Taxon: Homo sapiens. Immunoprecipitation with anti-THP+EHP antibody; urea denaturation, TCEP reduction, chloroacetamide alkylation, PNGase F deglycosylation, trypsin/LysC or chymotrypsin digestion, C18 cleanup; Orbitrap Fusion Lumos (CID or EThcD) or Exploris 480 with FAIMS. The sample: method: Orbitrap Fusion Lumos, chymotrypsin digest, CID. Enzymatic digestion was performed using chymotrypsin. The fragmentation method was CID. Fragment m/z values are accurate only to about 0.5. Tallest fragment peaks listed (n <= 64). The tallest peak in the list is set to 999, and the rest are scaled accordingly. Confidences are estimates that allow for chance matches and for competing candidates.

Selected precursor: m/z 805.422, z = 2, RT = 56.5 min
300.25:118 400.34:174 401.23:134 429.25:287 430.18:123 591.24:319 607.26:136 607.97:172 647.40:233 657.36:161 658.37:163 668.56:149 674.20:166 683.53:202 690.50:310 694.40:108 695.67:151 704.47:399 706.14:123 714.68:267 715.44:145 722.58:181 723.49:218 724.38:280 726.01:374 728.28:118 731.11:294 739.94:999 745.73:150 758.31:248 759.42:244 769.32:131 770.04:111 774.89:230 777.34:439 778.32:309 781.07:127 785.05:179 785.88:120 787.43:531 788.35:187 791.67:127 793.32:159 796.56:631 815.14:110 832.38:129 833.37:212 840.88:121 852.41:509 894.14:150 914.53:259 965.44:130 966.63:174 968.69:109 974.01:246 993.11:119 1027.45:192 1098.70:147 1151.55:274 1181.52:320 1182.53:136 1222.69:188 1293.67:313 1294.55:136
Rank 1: PADDLALRGGGQAANAL, probability 0.99
Modifications: none | Bond coverage: 9 of 16 | Protein match: IgGFc-binding protein (FCGBP, Q9Y6R7)
Labelled peaks: b15²⁺ at 704.47; b16²⁺ at 739.94; y9 at 758.31; prec-H2O²⁺ at 796.56; b8 at 852.41; y10 at 914.53; y11 at 1027.45; y12 at 1098.70; b12 at 1151.55; b13 at 1222.69; b14 at 1293.67; b14 iso1 at 1294.55